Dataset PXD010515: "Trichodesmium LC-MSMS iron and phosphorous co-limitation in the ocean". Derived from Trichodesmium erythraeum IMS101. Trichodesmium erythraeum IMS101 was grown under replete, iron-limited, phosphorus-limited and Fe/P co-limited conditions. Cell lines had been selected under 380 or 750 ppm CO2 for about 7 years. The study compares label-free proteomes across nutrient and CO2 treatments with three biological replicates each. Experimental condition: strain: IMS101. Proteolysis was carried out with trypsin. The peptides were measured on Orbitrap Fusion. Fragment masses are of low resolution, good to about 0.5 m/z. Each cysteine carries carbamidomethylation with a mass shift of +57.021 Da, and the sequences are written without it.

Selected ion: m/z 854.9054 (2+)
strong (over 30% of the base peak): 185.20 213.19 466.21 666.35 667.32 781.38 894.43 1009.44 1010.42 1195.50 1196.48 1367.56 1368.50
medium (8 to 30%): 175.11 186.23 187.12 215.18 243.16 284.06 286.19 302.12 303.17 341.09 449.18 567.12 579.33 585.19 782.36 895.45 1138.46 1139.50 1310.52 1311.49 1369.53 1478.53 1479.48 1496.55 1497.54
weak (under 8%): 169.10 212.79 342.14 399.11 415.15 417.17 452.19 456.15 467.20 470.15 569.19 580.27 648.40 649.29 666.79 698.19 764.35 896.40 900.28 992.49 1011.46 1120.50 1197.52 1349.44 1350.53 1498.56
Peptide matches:
* VLEGDGEDLDSLYQR	99%
Modified residues: none
Precursor mass error: +0.6 ppm
Matched intensity: 81%
Cleavages seen: 13 of 14
Order taken from the database: V1-L2
Assignments: 175.11 = y1 | 185.20 = a2 | 213.19 = b2 | 286.19 = y2-NH3 | 303.17 = y2 | 342.14 = b3 | 399.11 = b4 | 449.18 = y3-NH3 | 466.21 = y3 | 467.20 = y3 iso1 | 579.33 = y4 | 580.27 = y4 iso1 | 648.40 = y5-H2O | 649.29 = y5-NH3 | 666.35 = y5 | 764.35 = y6-NH3 | 781.38 = y6 | 782.36 = y6 iso1 | 894.43 = y7 | 895.45 = y7 iso1 | 992.49 = y8-NH3 | 1009.44 = y8 | 1010.42 = y8 iso1 | 1120.50 = y9-H2O | 1138.46 = y9 | 1139.50 = y9 iso1 | 1195.50 = y10 | 1196.48 = y10 iso1 | 1310.52 = y11 | 1311.49 = y11 iso1 | 1349.44 = y12-H2O | 1367.56 = y12 | 1368.50 = y12 iso1 | 1478.53 = y13-H2O | 1479.48 = y13-H2O iso1 | 1496.55 = y13 | 1497.54 = y13 iso1